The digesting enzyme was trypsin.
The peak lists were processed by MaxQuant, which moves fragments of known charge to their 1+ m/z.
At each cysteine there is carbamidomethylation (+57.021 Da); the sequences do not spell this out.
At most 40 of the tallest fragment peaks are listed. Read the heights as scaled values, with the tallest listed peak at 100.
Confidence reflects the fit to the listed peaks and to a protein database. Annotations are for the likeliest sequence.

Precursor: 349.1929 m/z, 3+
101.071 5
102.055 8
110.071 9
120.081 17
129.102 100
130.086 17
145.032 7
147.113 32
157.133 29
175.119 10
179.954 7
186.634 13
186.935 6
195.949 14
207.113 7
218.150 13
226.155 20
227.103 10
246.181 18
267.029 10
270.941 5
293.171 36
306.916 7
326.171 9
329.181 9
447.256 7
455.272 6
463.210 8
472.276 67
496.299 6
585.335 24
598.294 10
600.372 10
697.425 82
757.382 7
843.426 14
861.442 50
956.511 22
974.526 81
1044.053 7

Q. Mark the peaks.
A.
m/z 129.102: y1-H2O
m/z 974.526: y8
m/z 861.442: y7
m/z 147.113: y1
m/z 157.133: a2
m/z 956.511: y8-H2O
m/z 130.086: y1-NH3
m/z 843.426: y7-H2O
m/z 218.150: y2
m/z 329.181: y3-NH3
m/z 102.055: E immonium
m/z 447.256: y4
m/z 101.071: Q immonium

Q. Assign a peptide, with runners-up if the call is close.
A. ALREETQAK - 99%